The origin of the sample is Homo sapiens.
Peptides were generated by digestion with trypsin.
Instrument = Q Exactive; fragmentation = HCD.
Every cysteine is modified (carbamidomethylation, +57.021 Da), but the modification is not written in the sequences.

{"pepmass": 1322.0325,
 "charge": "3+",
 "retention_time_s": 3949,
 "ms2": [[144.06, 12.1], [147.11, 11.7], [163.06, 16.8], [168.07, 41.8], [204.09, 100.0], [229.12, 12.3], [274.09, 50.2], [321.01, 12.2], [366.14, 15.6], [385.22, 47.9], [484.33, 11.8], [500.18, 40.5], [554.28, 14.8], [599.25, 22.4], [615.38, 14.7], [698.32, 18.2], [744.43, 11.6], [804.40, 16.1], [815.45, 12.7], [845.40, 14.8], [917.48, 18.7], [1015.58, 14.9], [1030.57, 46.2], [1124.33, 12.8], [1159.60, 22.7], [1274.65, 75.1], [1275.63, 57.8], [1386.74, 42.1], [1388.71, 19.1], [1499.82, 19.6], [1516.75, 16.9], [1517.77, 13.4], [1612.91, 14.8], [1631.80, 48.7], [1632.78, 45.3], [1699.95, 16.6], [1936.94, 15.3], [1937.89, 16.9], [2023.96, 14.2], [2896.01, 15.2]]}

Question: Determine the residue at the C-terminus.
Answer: The residue is lysine (K).

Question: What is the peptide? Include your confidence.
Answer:
1. RLDFTGNLIEDIEDGTFSKLSLLEELSLAENQLLK: 0.99

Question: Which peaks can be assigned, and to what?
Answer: {"y1": 147.11, "internal LD": 229.12, "b3": 385.22, "y5": 615.38, "y6": 744.43, "b7": 804.40, "y7": 815.45, "b8": 917.48, "y9": 1015.58, "b9": 1030.57, "b10": 1159.60, "b11": 1274.65, "y12": 1386.74, "y13": 1499.82, "b13": 1516.75, "y14": 1612.91, "b14": 1631.80, "y15": 1699.95, "b17": 1936.94, "b18": 2023.96}

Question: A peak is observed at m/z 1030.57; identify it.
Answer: m/z 1030.57 represents b9, namely the first 9 residues (RLDFTGNLI), charge 1+.

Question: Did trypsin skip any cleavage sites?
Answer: 2, C-terminal to R1 and K19.

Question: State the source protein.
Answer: Mimecan (OGN, P20774), residues 147 to 181.